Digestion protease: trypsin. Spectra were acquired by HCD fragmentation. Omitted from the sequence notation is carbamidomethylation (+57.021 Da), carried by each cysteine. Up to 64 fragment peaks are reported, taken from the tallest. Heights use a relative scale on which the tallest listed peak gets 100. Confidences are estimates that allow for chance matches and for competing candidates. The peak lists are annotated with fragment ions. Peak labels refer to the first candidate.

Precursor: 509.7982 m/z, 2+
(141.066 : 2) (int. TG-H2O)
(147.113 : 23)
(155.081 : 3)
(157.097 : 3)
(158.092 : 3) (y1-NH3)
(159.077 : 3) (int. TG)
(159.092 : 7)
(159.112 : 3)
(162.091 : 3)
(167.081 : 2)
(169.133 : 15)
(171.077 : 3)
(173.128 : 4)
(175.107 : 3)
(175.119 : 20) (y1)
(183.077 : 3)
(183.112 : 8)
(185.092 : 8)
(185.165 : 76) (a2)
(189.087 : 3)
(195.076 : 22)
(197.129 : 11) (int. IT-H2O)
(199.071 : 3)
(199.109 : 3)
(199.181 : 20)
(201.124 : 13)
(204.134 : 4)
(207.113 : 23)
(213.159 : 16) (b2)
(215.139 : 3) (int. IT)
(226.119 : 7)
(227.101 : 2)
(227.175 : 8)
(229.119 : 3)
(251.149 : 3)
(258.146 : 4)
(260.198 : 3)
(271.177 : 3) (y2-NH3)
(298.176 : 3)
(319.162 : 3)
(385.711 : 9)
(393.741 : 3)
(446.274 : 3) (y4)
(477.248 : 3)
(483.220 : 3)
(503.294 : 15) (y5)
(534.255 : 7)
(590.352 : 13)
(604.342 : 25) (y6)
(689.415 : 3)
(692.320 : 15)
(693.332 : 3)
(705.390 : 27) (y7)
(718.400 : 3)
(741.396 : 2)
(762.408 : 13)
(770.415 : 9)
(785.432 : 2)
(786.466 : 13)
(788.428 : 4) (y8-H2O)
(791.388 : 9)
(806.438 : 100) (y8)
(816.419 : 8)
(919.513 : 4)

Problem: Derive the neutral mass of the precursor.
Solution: Computed: 1017.582 Da. Method: (m/z − 1.00728) × 2.

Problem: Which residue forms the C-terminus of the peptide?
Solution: R = arginine.

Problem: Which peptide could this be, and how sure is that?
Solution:
1. VITTTGSAIR (prob. 0.99)

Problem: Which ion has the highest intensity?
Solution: Peak m/z 806.438 -> y8: the last 8 residues (TTTGSAIR), charge 1+.

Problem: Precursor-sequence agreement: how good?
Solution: The deviation from the calculated m/z of 509.7982 is 0.0 ppm.

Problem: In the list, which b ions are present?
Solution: b2.